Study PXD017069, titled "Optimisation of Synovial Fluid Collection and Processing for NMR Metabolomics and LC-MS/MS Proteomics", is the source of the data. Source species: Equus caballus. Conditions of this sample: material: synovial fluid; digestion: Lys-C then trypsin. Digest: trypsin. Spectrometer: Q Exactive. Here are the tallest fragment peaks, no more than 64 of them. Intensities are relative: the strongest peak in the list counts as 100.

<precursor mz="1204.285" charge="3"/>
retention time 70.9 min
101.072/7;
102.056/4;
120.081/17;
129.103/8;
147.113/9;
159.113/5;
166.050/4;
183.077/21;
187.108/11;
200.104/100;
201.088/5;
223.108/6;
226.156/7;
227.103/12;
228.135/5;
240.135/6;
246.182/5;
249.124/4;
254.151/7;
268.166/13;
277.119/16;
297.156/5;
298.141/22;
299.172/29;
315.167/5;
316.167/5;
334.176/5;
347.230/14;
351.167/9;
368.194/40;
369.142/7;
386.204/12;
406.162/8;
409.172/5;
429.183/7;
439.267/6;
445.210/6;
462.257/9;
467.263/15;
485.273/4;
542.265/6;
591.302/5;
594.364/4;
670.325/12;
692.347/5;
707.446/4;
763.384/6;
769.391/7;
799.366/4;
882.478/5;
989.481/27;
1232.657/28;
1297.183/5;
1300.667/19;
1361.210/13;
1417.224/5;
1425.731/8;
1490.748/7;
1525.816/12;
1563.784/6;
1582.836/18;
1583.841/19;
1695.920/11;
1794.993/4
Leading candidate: AQVSVFEEGAEPEAMLQVLGPKPTLPEATEDTVK 99%
Modified residues: none | Chemical formula: C159H256N38O55S | Calculated monoisotopic mass: 3609.8124 Da | Intensity explained: 89% | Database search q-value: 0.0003 | Order taken from the database: A1-Q2, F6-E7, G9-A10, P12-Q17, P21-K22, P23-L25, P26-E27
Ions assigned: 101.072 [imm Q]; 102.056 [imm E]; 120.081 [imm F]; 129.103 [y1-H2O]; 147.113 [y1]; 159.113 [internal VS-CO]; 183.077 [b2-NH3]; 187.108 [internal VS]; 200.104 [b2]; 201.088 [internal AE]; 226.156 [internal PK]; 227.103 [internal EP]; 228.135 [internal QV]; 246.182 [y2]; 249.124 [internal FE-CO]; 268.166 [internal LGP]; 277.119 [internal FE]; 297.156 [internal QVS-H2O]; 298.141 [internal AEP]; 299.172 [b3]; 315.167 [internal QVS]; 316.167 [internal SVF-H2O]; 334.176 [internal SVF]; 347.230 [y3]; 368.194 [b4-H2O]; 386.204 [b4]; 406.162 [internal FEE]; 429.183 [internal PEAM]; 445.210 [internal EAML]; 462.257 [y4]; 467.263 [b5-H2O]; 485.273 [b5]; 542.265 [internal PEAML]; 591.302 [y5]; 670.325 [internal PEAMLQ]; 692.347 [y6]; 763.384 [y7]; 989.481 [y9]; 1232.657 [y23++]; 1297.183 [y24++]; 1300.667 [y12]; 1361.210 [y26++]; 1417.224 [y27-NH3++]; 1425.731 [y27++]; 1525.816 [y14]; 1563.784 [y29++]; 1582.836 [y15]; 1583.841 [y15 isotope]; 1695.920 [y16]; 1794.993 [y17]